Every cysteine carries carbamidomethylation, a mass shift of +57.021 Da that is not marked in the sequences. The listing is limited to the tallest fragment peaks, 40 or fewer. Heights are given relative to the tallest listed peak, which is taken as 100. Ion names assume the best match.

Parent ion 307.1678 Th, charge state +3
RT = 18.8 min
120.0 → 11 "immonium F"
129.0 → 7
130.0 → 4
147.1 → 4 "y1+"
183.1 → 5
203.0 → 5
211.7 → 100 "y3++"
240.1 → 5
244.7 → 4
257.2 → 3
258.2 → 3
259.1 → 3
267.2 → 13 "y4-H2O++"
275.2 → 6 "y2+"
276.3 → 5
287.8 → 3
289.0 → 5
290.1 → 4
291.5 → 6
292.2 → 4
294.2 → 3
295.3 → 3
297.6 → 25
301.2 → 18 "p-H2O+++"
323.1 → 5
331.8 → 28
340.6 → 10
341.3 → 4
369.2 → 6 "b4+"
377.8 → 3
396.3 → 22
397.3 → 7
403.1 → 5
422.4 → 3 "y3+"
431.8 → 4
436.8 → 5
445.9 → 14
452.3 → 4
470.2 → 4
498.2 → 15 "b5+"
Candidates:
  [Gln->pyro-Glu]-QSGIEFKK - very likely, 95%
Modified residues: cyclisation to pyroglutamate on the N-terminus; Precursor mass error: +0.5 ppm; Matched intensity: 45%; Cleavages seen: 4 of 7; Species: Staphylococcus aureus; Neutral mass: 918.482 Da

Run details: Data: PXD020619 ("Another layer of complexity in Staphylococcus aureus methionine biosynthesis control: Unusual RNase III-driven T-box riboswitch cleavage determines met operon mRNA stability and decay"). In terms of species, the sample is from Staphylococcus aureus subsp. aureus str. Newman. Conditions of this sample: strain: Newman; material: cells; medium: chemically defined medium without methionine; treatment: methionine addition after methionine deprivation; dose: 10 mM methionine; time: 60 min after methionine addition; method: Orbitrap Elite, label-free. The peptides come from proteins digested with trypsin. These are CID spectra. The fragment scans are low resolution (about ±0.5 m/z).